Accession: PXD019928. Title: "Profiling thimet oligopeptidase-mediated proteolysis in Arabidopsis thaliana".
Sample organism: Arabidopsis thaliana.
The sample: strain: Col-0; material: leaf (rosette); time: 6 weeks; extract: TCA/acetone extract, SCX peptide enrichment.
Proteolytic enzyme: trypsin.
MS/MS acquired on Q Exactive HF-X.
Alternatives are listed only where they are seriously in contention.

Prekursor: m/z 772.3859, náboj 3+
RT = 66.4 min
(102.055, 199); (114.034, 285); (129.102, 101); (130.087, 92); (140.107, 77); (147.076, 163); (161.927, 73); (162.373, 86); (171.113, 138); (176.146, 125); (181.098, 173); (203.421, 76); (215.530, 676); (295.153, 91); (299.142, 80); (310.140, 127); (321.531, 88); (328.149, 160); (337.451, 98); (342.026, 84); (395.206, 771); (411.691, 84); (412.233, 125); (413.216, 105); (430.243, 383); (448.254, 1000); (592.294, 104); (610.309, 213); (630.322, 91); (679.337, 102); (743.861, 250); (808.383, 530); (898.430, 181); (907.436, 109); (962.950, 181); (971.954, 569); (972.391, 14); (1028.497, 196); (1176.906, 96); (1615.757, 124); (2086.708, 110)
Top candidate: VKVDRPADETM(ox)VEEPTEIIGA
Confidence: 90%
Other candidates: none close
Theoretical neutral mass: 2314.1362 Da | Precursor error: -0.2 ppm | Bonds covered: 7 of 20 | Peptide ends: one end was not made by the enzyme | Order not fixed by the main ion series: V1-V12, P15-T16, G20-A21
Peaks accounted for:
b17++	971.954
b14++	808.383
b13++	743.861
Imm-E	102.055
b18++	1028.497
b16-H2O++	898.430
b17-H2O++	962.950
y2	147.076
int(EPT)	328.149
int(EPT-H2O)	310.140
b14	1615.757
b16++	907.436
b12++	679.337